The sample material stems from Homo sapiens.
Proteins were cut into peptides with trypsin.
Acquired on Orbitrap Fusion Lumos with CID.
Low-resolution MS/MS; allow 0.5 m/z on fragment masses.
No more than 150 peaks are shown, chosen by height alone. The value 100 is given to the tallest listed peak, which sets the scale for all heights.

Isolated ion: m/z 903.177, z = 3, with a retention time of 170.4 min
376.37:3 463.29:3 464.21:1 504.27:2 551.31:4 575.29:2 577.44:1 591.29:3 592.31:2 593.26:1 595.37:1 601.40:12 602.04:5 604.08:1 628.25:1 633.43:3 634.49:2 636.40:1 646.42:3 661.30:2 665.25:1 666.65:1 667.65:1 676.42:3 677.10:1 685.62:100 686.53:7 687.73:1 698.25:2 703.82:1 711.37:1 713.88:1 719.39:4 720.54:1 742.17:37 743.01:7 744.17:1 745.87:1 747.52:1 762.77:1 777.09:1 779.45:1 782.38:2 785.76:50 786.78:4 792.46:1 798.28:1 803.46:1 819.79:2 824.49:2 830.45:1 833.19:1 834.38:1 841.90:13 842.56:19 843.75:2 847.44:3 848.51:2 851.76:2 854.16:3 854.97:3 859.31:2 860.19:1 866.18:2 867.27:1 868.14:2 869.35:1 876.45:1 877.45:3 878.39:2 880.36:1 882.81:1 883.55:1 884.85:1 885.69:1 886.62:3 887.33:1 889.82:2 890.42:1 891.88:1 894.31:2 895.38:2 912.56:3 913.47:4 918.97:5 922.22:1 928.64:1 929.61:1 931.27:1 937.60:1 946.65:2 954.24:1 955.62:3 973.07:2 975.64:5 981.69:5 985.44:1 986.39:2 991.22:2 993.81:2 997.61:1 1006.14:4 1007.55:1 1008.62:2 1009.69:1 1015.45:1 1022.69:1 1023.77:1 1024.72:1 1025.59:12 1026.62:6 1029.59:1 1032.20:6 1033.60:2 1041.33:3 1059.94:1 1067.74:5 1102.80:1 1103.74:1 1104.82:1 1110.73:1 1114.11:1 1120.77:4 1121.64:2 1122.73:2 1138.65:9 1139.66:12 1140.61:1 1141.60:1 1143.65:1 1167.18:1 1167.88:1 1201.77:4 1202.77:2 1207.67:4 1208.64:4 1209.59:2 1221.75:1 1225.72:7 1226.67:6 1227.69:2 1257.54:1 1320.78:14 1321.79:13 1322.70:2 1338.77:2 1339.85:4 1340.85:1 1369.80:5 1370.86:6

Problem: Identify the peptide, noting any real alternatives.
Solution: NAAQELATLLLSLPAPASVQQQSK[+229.1629]
Certainty: 99%

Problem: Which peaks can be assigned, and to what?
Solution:
376.37,y1+
463.29,y2+
464.21,y2+ iso1
591.29,y3+
601.40,y9++
685.62,y11++
719.39,y4+
720.54,y4+ iso1
742.17,y12++
785.76,y13++
841.90,y14++
847.44,y5+
848.51,y5+ iso1
912.56,b9+
1008.62,b10-NH3+
1009.69,b10-NH3+ iso1
1025.59,b10+
1026.62,b10+ iso1
1033.60,y7+
1041.33,y18++
1138.65,b11+
1201.77,y9+
1202.77,y9+ iso1
1207.67,b12-H2O+
1225.72,b12+
1226.67,b12+ iso1
1320.78,b13-H2O+
1321.79,b13-H2O+ iso1
1338.77,b13+
1369.80,y11+

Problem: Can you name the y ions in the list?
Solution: y1, y2, y3, y4, y5, y7, y9, y11, y12, y13, y14 and y18.

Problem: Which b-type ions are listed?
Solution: b9, b10, b11, b12 and b13.

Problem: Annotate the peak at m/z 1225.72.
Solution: m/z 1225.72 is b12+: the first 12 residues (NAAQELATLLLS), charge 1+.

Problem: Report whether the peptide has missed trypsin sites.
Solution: No, none.